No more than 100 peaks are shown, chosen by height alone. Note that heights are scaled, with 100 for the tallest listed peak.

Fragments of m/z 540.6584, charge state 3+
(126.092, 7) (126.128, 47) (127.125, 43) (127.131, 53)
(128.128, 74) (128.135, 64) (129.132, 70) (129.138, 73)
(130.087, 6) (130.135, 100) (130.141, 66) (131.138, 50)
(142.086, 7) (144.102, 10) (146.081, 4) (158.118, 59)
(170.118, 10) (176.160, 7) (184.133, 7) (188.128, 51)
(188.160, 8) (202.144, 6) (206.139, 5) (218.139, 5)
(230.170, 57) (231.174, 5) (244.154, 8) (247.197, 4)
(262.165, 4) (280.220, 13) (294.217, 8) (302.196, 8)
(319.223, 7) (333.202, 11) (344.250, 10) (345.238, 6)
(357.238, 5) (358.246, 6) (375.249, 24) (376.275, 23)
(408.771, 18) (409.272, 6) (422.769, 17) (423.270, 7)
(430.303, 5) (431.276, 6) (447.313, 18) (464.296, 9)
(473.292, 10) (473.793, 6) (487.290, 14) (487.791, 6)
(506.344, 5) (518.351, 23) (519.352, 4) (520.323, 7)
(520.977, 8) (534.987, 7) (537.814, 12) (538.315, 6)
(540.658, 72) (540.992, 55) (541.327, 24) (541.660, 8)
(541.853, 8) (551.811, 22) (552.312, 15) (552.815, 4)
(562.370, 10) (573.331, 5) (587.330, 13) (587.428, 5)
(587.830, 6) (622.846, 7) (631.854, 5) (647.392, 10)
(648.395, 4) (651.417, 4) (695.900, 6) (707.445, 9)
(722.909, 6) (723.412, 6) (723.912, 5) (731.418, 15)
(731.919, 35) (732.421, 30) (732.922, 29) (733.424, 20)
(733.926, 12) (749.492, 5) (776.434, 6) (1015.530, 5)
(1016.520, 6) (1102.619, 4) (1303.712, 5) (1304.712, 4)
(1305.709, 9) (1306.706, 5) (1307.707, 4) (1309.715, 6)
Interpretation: (+229.16)-K(+229.16)QEEEAAK(+229.16) - 0.99
Modified residues: a TMT 6/10/11-plex tag on the N-terminus, a TMT 6/10/11-plex tag on K1 and a TMT 6/10/11-plex tag on K8; Monoisotopic mass: 1618.9499 Da; Precursor mass error: +2.2 ppm; Share of listed intensity explained: 63%; Bonds covered: 7 of 7; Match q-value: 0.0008; Neutral mass: 1618.953 Da
Fragment assignments:
ion	m/z
y1	376.275
y2	447.313
y3	518.351
y4	647.392
y5	776.434
b1	587.428
b1++	294.217
b2++	358.246
b3++	422.769
b4++	487.290
b5	1102.619
b5++	551.811
b6++	587.330
b7++	622.846
y7-H2O	1015.530
prec-NH3+++	534.987
prec+++	540.658
whole tag	230.170
reporter	126.128
reporter	127.125
reporter	127.131
reporter	128.128
reporter	128.135
reporter	129.132
reporter	129.138
reporter	130.135
reporter	130.141
reporter	131.138
whole tag isotope	231.174
b3++ isotope	423.270
b4++ isotope	487.791
y3 isotope	519.352
prec+++ isotope	540.992
prec+++ 2nd isotope	541.327
prec+++ 3rd isotope	541.660
b5++ isotope	552.312
b5++ 2nd isotope	552.815
b6++ isotope	587.830
y4 isotope	648.395

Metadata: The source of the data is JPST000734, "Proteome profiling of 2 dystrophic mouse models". Organism of origin: Mus musculus. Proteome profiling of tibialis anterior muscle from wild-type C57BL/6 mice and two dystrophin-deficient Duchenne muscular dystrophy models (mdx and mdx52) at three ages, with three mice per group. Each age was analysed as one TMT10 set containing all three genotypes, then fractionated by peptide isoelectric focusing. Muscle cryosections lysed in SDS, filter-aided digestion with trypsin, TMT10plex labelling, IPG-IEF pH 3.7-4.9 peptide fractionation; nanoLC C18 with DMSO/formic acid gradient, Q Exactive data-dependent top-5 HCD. Experimental condition: strain: C57BL/6 background; material: tibialis anterior muscle; health: mixed: healthy and Duchenne muscular dystrophy models; time: 80 weeks of age; multiplexed genotypes: wild type, mdx, mdx52 (3 mice each); fraction: IEF fraction 72. Proteins were proteolysed with trypsin. MS instrument: Q Exactive | fragmentation: HCD.